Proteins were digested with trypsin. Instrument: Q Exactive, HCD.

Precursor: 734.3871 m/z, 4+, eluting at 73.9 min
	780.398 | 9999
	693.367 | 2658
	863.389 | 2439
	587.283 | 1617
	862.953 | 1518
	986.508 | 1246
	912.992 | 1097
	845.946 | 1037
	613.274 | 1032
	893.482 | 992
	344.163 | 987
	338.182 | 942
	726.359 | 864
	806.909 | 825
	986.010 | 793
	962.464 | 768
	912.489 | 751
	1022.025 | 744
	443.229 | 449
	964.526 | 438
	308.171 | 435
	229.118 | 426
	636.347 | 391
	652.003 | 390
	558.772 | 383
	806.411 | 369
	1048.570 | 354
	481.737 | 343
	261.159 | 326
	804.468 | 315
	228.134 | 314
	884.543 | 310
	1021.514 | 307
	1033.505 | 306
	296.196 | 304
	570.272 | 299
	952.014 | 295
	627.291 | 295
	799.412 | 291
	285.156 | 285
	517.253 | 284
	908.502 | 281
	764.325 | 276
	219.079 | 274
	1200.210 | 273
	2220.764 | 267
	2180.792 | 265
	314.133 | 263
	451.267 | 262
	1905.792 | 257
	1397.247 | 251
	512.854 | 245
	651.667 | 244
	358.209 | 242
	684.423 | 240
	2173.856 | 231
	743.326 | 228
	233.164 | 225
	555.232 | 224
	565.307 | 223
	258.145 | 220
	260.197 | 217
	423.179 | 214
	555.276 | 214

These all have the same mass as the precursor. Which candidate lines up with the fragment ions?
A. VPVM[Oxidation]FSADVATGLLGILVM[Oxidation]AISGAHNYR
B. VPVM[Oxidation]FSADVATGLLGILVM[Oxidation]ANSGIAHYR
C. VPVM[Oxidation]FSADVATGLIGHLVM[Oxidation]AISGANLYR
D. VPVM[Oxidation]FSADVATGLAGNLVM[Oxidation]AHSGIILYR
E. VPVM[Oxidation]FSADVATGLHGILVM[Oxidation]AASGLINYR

C; VPVM[Oxidation]FSADVATGLIGHLVM[Oxidation]AISGANLYR. Looking at matched b and y ions, we get 6 for A, 6 for B, 18 for C, 7 for D and 14 for E.

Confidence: 99%
Marked peaks: {"219.08": "internal M[Oxidation]A", "228.13": "internal NL", "258.15": "internal ISG", "296.20": "b3", "308.17": "internal IGH", "338.18": "y2", "344.16": "internal PVM[Oxidation]", "443.23": "b4", "451.27": "y3", "565.31": "y4", "636.35": "y5", "693.37": "y6", "780.40": "y7", "806.41": "b16++", "862.95": "b17++", "863.39": "b8", "893.48": "y8", "912.49": "b18++", "912.99": "b18++ M+1", "962.46": "b9", "964.53": "y9", "986.01": "b19++", "986.51": "b19++ M+1", "1021.51": "b20++", "1033.51": "b10"}